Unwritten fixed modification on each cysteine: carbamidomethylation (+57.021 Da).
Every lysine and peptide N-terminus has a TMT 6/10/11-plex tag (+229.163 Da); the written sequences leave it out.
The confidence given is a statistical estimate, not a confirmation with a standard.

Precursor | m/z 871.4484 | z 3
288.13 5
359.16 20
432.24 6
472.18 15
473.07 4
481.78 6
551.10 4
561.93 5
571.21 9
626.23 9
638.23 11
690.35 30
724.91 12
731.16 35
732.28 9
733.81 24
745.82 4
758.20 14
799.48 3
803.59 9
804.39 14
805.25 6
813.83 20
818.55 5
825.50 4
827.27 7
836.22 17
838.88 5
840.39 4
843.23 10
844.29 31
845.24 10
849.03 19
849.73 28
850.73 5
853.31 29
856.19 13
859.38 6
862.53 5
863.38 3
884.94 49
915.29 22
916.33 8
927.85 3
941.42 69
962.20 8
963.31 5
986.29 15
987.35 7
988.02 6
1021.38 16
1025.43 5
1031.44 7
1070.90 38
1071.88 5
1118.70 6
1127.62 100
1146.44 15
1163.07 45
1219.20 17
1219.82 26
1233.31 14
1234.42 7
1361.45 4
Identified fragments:
m/z 288.13: y2 +LR
m/z 359.16: y3 +A
m/z 472.18: y4 +L
m/z 571.21: y5 +V
m/z 731.16: y6 +C
m/z 844.29: y7 +L
m/z 915.29: y8 +A
m/z 986.29: y9 +A
m/z 1146.44: y10 +C
m/z 745.82: y13 2+ +EQS
m/z 988.02: y17 2+
m/z 1031.44: y18 2+ +S
m/z 551.10: b3 +HLA
m/z 638.23: b4 +S
m/z 432.24: b6 2+ +PQ
m/z 962.20: b7 +V
m/z 481.78: b7 2+
m/z 626.23: b9 2+ +CE
m/z 690.35: b10 2+ +Q
m/z 733.81: b11 2+ +S
m/z 813.83: b12 2+ +C
m/z 849.73: b13 2+ +A
m/z 884.94: b14 2+ +A
m/z 941.42: b15 2+ +L
m/z 1021.38: b16 2+ +C
m/z 1070.90: b17 2+ +V
m/z 1127.62: b18 2+ +L
m/z 1163.07: b19 2+ +A
m/z 1219.82: b20 2+ +L
m/z 827.27: y7-NH3
m/z 724.91: b11-H2O 2+
m/z 1233.31: y11 or b9-H2O
m/z 473.07: y4 M+1
m/z 732.28: y6 M+1
m/z 916.33: y8 M+1
m/z 963.31: b7 M+1
m/z 987.35: y9 M+1
Possible sequences:
#1 HLASPQVCEQSCAALCVLALR [very strong]
PTMs: only the fixed ones
Formula: C107[13C]4H187N32[15N]O33S3
Monoisotopic mass: 2611.3236 Da
Mass error: -0.1 ppm
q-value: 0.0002
Protein match: Armadillo repeat-containing protein 6 (Armc6, Q8BNU0)
Organism: Mus musculus
Order taken from the database: H1-A3, P5-Q6

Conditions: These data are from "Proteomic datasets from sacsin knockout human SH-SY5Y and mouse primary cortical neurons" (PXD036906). Organism of origin: Mus musculus. Digestion protease: trypsin. Peptide fragmentation: CID. The fragment scans are low resolution (about ±0.5 m/z).